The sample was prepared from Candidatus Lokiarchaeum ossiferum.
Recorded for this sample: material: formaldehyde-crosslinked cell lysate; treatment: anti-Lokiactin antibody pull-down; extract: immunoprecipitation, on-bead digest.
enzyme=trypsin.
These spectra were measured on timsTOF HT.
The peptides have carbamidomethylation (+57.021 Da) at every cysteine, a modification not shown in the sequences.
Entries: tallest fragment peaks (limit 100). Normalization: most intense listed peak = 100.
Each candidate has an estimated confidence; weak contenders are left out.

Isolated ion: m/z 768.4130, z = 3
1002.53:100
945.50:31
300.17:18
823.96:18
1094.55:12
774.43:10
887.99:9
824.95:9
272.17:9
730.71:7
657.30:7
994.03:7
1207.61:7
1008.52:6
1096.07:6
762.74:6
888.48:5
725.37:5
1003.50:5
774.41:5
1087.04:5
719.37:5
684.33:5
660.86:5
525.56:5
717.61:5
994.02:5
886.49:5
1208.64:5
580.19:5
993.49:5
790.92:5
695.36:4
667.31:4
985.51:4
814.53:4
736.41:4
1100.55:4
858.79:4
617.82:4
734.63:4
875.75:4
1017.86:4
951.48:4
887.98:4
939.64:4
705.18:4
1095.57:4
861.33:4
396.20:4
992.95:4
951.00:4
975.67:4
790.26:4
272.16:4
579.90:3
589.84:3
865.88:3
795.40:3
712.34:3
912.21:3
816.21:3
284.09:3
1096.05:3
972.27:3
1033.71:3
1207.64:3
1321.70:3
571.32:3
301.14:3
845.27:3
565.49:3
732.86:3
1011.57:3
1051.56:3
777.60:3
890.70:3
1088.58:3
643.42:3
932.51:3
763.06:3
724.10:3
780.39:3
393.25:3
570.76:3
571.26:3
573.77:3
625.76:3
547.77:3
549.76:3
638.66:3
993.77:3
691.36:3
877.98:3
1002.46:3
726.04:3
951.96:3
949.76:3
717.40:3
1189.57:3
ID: LWNDQVNLLLTEEERGFVK 0.99
Modifications: none
Molecular formula: C104H163N27O32
Calculated mass: 2302.1957 Da
Error: +9.3 ppm
Stretches of unproven order: E12-G16, F17-K19
Annotated peaks: 393.25 (y3), 993.49 (y8), 1094.55 (y9), 547.77 (y9++), 1207.64 (y10), 660.86 (y11++), 717.40 (y12++), 774.43 (y13++), 823.96 (y14++), 887.99 (y15++), 945.50 (y16++), 1002.53 (y17++), 1095.57 (y18++), 300.17 (b2), 657.30 (b5), 994.02 (y17-NH3++), 1087.04 (y18-NH3++), 396.20 (b3-H2O), 272.17 (a2), 762.74 (precursor-NH3+++), 1096.07 (y18++ iso1), 1208.64 (y10 iso1)